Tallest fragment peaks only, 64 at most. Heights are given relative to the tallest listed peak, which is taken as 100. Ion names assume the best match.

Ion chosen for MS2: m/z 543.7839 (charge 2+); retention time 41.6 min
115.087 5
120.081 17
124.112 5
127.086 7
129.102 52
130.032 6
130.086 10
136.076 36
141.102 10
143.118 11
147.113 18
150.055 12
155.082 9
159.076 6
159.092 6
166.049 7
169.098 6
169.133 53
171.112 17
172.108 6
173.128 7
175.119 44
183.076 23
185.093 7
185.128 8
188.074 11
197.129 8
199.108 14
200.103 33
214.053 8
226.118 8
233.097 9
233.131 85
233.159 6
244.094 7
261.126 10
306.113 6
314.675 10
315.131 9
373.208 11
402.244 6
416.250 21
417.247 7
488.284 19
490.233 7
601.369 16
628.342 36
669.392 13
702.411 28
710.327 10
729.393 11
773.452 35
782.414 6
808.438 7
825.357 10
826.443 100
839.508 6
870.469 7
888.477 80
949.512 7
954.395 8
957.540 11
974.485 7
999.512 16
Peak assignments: 175.119 y1 | 402.244 y3 | 628.342 y5 | 314.675 y5²⁺ | 729.393 y6 | 826.443 y7 | 261.126 b2 | 808.438 y7-H2O | 197.129 b2-CH4SO | 233.131 a2
Interpretation: M[+15.9949]LPTPEQVR
Confidence in the match: 0.98
Modified residues: oxidation on M1 | Monoisotopic mass: 1085.5539 Da | Error: -0.6 ppm | Share of listed intensity explained: 29% | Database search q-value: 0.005 | Protein: DNA-binding transcriptional regulator (BolA-like protein) (Rmet_3251, Q1LIA3) | Location: 1-9

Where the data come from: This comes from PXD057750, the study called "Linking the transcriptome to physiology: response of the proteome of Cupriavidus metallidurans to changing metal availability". Origin (species): Cupriavidus metallidurans CH34. The sample: medium: Tris-buffered mineral salt medium with sodium gluconate. Cleavage enzyme: trypsin. The instrument in this experiment was Orbitrap Exploris 480; ions were fragmented by HCD.